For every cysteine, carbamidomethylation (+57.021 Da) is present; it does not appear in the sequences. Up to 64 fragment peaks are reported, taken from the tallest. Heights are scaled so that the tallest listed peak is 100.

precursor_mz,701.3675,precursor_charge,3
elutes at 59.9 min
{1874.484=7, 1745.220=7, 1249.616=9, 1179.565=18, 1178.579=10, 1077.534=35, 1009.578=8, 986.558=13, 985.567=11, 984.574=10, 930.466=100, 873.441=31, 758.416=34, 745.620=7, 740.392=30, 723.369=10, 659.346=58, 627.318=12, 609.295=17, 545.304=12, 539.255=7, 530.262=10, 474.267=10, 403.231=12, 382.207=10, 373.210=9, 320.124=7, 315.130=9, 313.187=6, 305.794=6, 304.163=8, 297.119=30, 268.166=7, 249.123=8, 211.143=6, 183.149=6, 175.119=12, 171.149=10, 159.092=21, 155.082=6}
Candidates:
* EANIQALIATFGDVNAAVER (confidence 0.99)
Mods: none
Chemical formula: C91H148N26O31
Theoretical neutral mass: 2101.0804 Da
Share of listed intensity explained: 72%
Species: Nezara viridula
Observed mass: 2101.081 Da
Fragment annotation: y1 at 175.12 | TF internal at 249.12 | b3-H2O at 297.12 | y2 at 304.16 | IQA internal at 313.19 | b3 at 315.13 | FGD internal at 320.12 | y3 at 403.23 | y4 at 474.27 | y10-H2O++ at 530.26 | y5 at 545.30 | b6-H2O at 609.30 | y6 at 659.35 | b7-NH3 at 723.37 | b7 at 740.39 | y7 at 758.42 | y8 at 873.44 | y9 at 930.47 | y10 at 1077.53 | y11 at 1178.58 | y12 at 1249.62

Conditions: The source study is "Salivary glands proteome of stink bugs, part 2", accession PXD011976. Derived from Nezara viridula. Experimental condition: material: salivary glands; sex and stage: mature female; extract: soluble protein extract, trypsin digest. Cleavage enzyme: trypsin. Mass spectrometer: Q Exactive Plus.